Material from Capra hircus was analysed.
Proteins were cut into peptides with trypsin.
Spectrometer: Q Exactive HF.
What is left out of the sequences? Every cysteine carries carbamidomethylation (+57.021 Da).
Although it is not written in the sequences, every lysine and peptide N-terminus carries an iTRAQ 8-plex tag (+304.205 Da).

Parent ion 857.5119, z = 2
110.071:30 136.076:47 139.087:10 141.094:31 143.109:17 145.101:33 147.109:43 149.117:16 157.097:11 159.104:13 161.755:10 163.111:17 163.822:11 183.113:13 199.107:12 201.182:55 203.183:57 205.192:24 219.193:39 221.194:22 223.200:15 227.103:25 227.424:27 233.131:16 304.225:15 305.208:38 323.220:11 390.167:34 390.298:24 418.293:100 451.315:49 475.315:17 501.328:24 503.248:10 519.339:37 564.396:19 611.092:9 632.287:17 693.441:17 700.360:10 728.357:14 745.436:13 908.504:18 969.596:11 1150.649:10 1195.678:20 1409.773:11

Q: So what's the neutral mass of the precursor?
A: 1713.009 Da [(m/z − 1.00728) × 2].

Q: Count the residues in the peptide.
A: Residue count: 9.

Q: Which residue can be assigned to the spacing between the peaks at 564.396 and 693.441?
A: A difference of 129.045 is observed; it matches glutamate (E), residue mass 129.043.

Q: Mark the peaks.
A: Y immonium 136.08 | whole tag 305.21 | a1 390.30 | b1 418.29 | y1 451.32 | b2-H2O 501.33 | PEYL internal 503.25 | b2 519.34 | y2 564.40 | PEYLE internal 632.29 | y3 693.44 | b4 745.44 | b5 908.50 | y5 969.60 | y7 1195.68

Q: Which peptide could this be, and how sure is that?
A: {"LTPEYLELK": "secure"}

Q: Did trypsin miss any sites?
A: Missed sites: 0.

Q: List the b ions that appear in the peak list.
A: b1, b2, b4 and b5.

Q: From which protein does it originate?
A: Erlin (ERLIN1, A0A452FI11), residues 276 to 284 (shared; other genes: 1).